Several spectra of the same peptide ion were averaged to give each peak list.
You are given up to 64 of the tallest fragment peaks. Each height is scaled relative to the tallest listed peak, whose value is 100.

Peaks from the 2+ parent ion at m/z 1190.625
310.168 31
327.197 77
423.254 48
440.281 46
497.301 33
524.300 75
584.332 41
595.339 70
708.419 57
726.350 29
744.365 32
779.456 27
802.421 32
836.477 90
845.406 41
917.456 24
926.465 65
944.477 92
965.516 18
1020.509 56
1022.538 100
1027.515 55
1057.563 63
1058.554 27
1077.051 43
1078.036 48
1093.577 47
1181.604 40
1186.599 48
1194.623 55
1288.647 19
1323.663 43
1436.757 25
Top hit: NLVLGSC[+57.0215]TVLETAGEGALATLYK
Conf.: confident, 99%
Calculated mass: 2379.2356 Da | Explained intensity: 89% | Order not fixed by the main ion series: N1-L2, Y22-K23
Explained peaks: 1022.538 -> y(10), 944.477 -> b(9), 836.477 -> y(8), 327.197 -> b(3), 524.300 -> y(4), 595.339 -> y(5), 926.465 -> b(9)-H2O, 1057.563 -> b(10), 708.419 -> y(6), 1027.515 -> y(20)++, 1194.623 -> y(12), 423.254 -> y(3), 1186.599 -> b(11), 1093.577 -> y(11), 440.281 -> b(4), 1077.051 -> y(21)++, 1323.663 -> y(13), 845.406 -> b(8), 584.332 -> b(6), 1181.604 -> prec-H2O++, 497.301 -> b(5), 744.365 -> b(7), 310.168 -> y(2), 726.350 -> b(7)-H2O, 1058.554 -> b(10) isotope, 779.456 -> y(7), 1436.757 -> y(14), 965.516 -> y(9)

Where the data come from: The sample under study is from Zea mays. Fragmentation = CID.